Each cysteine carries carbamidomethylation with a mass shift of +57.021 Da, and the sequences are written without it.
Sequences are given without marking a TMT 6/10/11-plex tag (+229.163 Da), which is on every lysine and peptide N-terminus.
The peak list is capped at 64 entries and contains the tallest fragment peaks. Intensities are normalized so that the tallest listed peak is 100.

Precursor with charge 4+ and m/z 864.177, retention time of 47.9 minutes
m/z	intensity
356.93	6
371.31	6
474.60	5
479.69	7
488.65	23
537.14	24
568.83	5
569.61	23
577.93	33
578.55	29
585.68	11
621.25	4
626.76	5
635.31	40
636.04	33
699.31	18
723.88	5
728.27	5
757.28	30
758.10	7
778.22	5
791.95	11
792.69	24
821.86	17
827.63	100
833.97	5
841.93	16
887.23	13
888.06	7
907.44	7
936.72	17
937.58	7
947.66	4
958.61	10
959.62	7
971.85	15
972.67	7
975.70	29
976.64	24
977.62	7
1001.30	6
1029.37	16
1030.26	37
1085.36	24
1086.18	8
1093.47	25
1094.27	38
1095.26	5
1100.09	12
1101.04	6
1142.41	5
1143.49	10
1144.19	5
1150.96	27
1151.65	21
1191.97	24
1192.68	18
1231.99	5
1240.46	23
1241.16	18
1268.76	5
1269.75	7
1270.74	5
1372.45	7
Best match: RPQYSNPPVQGEVMEGADN[Deamidated]QGAGEQGRPVR
Match confidence: moderate, 75%
Alternative assignments: RPQYSNPPVQGEVMEGADNQGAGEQ[Deamidated]GRPVR - very low, 10%; RPQYSNPPVQGEVMEGADNQ[Deamidated]GAGEQGRPVR - very low, 5%
Protein: Y-box-binding protein 1 (YBX1, P67809)
Organism: Homo sapiens
Matched peaks for the leading candidate: 371.31 [y3], 356.93 [y6^2], 577.93 [y11^2], 728.27 [y14^2], 821.86 [y16^2], 887.23 [y17^2], 936.72 [y18^2], 1001.30 [y19^2], 1029.37 [y20^2], 1143.49 [y22^2], 1191.97 [y23^2], 1240.46 [y24^2], 975.70 [b6], 488.65 [b6^2], 537.14 [b7^2], 1268.76 [b9], 699.31 [b10^2], 791.95 [b12^2], 841.93 [b13^2], 971.85 [b15^2], 1150.96 [b19^2], 958.61 [b6-NH3], 1151.65 [b8-H2O], 585.68 [b8^2 or y17-H2O^3], 635.31 [y12^2 or b9^2], 757.28 [y15^2 or b4-NH3], 1093.47 [y21^2 or b18^2], 959.62 [b6-NH3 iso1]

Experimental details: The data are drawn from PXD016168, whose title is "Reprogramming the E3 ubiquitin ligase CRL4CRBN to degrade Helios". The biological source of the sample is Homo sapiens. Sample conditions: run type: fraction series; strain: Jurkat; material: cells; health: T-cell acute lymphoblastic leukemia cell line; time: 4 hours; tmt channels: vehicle (DMSO) x3, ALV1 1 µM, ALV2 1 µM; fraction: 20. For digestion, trypsin was used. The measurements used Orbitrap Fusion Lumos as the mass spectrometer and CID for fragmentation. Fragment tolerance: 0.5 m/z.